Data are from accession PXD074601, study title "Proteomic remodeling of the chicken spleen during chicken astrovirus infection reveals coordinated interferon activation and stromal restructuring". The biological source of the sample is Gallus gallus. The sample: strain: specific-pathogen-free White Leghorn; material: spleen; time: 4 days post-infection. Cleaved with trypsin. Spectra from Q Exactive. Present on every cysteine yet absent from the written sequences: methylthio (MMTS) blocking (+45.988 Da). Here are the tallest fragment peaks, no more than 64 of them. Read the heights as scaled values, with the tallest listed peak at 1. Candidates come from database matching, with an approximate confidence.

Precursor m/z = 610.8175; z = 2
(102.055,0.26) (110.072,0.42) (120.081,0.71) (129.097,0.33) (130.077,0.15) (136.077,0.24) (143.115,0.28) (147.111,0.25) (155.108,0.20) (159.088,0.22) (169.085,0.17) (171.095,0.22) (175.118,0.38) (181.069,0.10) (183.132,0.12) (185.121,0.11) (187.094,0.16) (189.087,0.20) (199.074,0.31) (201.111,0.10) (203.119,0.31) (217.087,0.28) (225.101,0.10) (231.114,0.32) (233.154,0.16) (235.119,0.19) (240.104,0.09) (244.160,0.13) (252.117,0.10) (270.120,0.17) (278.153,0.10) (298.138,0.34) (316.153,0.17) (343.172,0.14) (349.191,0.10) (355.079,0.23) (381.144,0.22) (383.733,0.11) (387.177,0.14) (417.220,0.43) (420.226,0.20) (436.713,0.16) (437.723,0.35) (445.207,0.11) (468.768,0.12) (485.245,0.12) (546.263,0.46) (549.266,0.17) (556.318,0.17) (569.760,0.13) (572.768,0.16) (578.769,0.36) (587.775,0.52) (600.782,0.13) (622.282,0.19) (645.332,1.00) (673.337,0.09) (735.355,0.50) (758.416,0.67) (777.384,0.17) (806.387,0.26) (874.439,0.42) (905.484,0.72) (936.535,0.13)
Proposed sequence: ESVFIVEGGQR
Probability correct: 0.99
Other candidates: nothing close
PTMs: none
Chemical formula: C53H85N15O18
Monoisotopic mass: 1219.6197 Da
Matched intensity: 37%
Cleavages seen: 6 of 10
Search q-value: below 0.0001
Protein match: Prohibitin-2 (PHB2, Q5ZMN3)
Measured neutral mass: 1219.620 Da
Peaks accounted for:
(102.055,0.26)(a1) (110.072,0.42)(unassigned) (120.081,0.71)(immonium F) (129.097,0.33)(unassigned) (130.077,0.15)(unassigned) (136.077,0.24)(unassigned) (143.115,0.28)(unassigned) (147.111,0.25)(unassigned) (155.108,0.20)(unassigned) (159.088,0.22)(unassigned) (169.085,0.17)(unassigned) (171.095,0.22)(unassigned) (175.118,0.38)(y1) (181.069,0.10)(unassigned) (183.132,0.12)(unassigned) (185.121,0.11)(unassigned) (187.094,0.16)(unassigned) (189.087,0.20)(a2) (199.074,0.31)(b2-H2O) (201.111,0.10)(unassigned) (203.119,0.31)(unassigned) (217.087,0.28)(unassigned) (225.101,0.10)(unassigned) (231.114,0.32)(unassigned) (233.154,0.16)(unassigned) (235.119,0.19)(unassigned) (240.104,0.09)(unassigned) (244.160,0.13)(unassigned) (252.117,0.10)(unassigned) (270.120,0.17)(unassigned) (278.153,0.10)(unassigned) (298.138,0.34)(b3-H2O) (316.153,0.17)(b3) (343.172,0.14)(y3-NH3) (349.191,0.10)(unassigned) (355.079,0.23)(unassigned) (381.144,0.22)(unassigned) (383.733,0.11)(unassigned) (387.177,0.14)(unassigned) (417.220,0.43)(y4) (420.226,0.20)(unassigned) (436.713,0.16)(unassigned) (437.723,0.35)(unassigned) (445.207,0.11)(b4-H2O) (468.768,0.12)(unassigned) (485.245,0.12)(unassigned) (546.263,0.46)(y5) (549.266,0.17)(unassigned) (556.318,0.17)(unassigned) (569.760,0.13)(unassigned) (572.768,0.16)(unassigned) (578.769,0.36)(unassigned) (587.775,0.52)(unassigned) (600.782,0.13)(unassigned) (622.282,0.19)(unassigned) (645.332,1.00)(y6) (673.337,0.09)(unassigned) (735.355,0.50)(unassigned) (758.416,0.67)(y7) (777.384,0.17)(unassigned) (806.387,0.26)(unassigned) (874.439,0.42)(unassigned) (905.484,0.72)(y8) (936.535,0.13)(unassigned)
Further peaks fit a co-eluting peptide: EGTEAWEAAMK, charge 2, m/z 611.77; its peaks: y2 278.153, y3 349.191, y4 420.226, y6 735.355, y7 806.387